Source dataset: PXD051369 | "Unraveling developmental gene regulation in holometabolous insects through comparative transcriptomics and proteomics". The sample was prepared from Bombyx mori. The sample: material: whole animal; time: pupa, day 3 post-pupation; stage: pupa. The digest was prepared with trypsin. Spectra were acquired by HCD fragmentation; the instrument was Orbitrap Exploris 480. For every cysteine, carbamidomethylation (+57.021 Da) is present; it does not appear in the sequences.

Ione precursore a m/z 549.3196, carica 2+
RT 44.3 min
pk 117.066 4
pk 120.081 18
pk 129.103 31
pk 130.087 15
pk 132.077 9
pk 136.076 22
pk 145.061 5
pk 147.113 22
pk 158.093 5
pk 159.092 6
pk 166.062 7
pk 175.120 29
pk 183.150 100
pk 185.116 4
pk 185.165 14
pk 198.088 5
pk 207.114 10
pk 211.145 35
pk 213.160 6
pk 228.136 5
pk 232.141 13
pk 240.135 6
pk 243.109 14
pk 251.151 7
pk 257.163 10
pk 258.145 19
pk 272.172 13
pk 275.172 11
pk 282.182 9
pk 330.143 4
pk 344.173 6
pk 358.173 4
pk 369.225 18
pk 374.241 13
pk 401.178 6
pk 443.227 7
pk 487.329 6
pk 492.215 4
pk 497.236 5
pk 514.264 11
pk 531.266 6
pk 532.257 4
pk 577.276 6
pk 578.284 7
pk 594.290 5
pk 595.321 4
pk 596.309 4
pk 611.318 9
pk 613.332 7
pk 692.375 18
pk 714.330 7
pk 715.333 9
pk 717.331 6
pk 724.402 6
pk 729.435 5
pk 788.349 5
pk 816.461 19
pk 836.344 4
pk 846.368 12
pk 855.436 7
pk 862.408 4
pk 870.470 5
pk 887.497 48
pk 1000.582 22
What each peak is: 147.113 (y1), 275.172 (y2), 374.241 (y3), 487.329 (y4), 729.435 (y6), 816.461 (y7), 887.497 (y8), 1000.582 (y9), 211.145 (b2), 282.182 (b3), 611.318 (b6), 724.402 (b7), 129.103 (y1-H2O), 130.087 (y1-NH3), 257.163 (y2-H2O), 258.145 (y2-NH3), 870.470 (y8-NH3), 594.290 (b6-NH3), 183.150 (a2), 185.165 (internal LV-CO), 213.160 (internal LV), 228.136 (internal VQ), 243.109 (internal NQ), 330.143 (internal SNQ), 401.178 (internal ASNQ), 443.227 (internal SNQL)
Ranked matches:
1. PLASNQLVQK	99%
Formula: C48H84N14O15
Calculated mass: 1096.6241 Da
Mass error: +0.5 ppm
Matched intensity: 58%
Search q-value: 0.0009
Species: Bombyx mori
Observed mass: 1096.625 Da